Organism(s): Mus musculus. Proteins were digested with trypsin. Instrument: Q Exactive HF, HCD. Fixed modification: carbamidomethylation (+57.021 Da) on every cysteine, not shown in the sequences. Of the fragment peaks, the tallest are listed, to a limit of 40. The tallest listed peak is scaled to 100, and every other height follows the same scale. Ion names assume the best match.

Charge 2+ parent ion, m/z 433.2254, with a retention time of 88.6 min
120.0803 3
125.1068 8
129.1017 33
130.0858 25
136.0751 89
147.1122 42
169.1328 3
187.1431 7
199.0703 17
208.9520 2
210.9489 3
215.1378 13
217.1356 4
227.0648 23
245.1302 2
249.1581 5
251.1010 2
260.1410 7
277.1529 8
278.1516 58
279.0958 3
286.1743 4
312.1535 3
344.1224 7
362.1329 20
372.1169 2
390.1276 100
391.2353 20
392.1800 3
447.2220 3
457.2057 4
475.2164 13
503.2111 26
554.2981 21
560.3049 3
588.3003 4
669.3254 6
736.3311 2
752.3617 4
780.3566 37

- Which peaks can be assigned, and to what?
  147.11 is y1 +K | 278.15 is y2 +M | 391.24 is y3 +L | 215.14 is b2 +TI | 475.22 is b4 +EM | 588.30 is b5 +L | 129.10 is y1-H2O | 130.09 is y1-NH3 | 260.14 is y2-H2O | 457.21 is b4-H2O | 187.14 is a2 | 447.22 is a4 | 560.30 is a5

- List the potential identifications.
  TIEMLMK
Confidence in the match: 95%